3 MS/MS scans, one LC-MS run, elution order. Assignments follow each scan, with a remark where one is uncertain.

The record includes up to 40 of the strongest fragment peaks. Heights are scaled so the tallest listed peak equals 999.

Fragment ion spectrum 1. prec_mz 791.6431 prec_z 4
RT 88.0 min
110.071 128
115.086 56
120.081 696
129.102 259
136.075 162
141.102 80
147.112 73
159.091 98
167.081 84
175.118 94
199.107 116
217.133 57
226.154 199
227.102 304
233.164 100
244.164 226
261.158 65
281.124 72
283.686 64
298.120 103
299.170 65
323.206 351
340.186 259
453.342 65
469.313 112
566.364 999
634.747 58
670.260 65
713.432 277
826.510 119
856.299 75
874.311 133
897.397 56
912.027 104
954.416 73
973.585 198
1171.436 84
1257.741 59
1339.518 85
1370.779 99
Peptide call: SCDKTHTCPPCPAPELLGGPSVFLFPPKPK, 90%
Error: -8.6 ppm | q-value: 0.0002
Assignments: 147.112 (y1+), 244.164 (y2+), 469.313 (y4+), 566.364 (y5+), 283.686 (y5++), 713.432 (y6+), 826.510 (y7+), 973.585 (y8+), 1370.779 (y13+), 912.027 (y17++), 897.397 (b17++), 954.416 (b19++), 129.102 (y1-H2O+), 226.154 (y2-H2O+), 199.107 (internal-PE-CO), 227.102 (internal-PE), 233.164 (internal-FL-CO), 261.158 (internal-FL), 298.120 (internal-CPP), 323.206 (internal-PPK), 340.186 (internal-PEL), 110.071 (immonium H), 120.081 (immonium F)

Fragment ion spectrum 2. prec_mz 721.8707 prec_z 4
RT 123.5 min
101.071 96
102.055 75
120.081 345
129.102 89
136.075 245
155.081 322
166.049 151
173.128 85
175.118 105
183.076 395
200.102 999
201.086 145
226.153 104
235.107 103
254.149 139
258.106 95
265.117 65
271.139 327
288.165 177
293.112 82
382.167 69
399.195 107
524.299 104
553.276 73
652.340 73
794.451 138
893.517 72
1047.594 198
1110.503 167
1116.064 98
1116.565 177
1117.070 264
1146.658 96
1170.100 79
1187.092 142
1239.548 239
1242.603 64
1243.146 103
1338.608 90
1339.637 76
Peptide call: AQAQPGVPLRELGQVVECSLDFGLVCR, 60%
Assignments: 175.118 (y1+), 1117.070 (y20++), 200.102 (b2+), 271.139 (b3+), 399.195 (b4+), 553.276 (b6+), 652.340 (b7+), 183.076 (b2-NH3+), 382.167 (b4-NH3+), 155.081 (internal-PG), 254.149 (internal-PGV), 101.071 (immonium Q), 102.055 (immonium E), 120.081 (immonium F)

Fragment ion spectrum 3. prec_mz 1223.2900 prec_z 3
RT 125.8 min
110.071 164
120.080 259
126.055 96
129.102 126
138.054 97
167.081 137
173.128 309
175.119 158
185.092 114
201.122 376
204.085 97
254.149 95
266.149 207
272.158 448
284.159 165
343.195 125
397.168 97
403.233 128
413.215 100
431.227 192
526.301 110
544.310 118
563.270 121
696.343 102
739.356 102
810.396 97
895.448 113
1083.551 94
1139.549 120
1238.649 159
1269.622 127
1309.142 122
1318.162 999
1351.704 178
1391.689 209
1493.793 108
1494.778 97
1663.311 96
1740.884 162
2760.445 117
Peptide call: TVAAPSVFIFPPSDEQLKSGTASVVCLLNNFYPR, 90%
Error: -7.5 ppm | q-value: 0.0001
Assignments: 175.119 (y1+), 696.343 (y5+), 810.396 (y6+), 1139.549 (y9+), 1238.649 (y10+), 1740.884 (y16+), 1269.622 (y23++), 1318.162 (y24++), 1391.689 (y25++), 201.122 (b2+), 272.158 (b3+), 343.195 (b4+), 1309.142 (y24-H2O++), 254.149 (b3-H2O+), 173.128 (a2+), 167.081 (internal-PS-H2O), 185.092 (internal-PS), 266.149 (internal-PSV-H2O), 284.159 (internal-PSV), 397.168 (internal-PPSD), 431.227 (internal-PSVF), 544.310 (internal-PSVFI), 120.080 (immonium F)

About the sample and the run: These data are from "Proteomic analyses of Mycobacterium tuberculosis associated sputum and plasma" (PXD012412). The study covers Mycobacterium tuberculosis and Homo sapiens. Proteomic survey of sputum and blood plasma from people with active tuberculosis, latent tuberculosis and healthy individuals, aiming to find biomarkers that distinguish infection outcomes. Conditions of this sample: extract: FASP tryptic digest. For digestion, trypsin was used. Fragmentation: HCD; instrument: Q Exactive.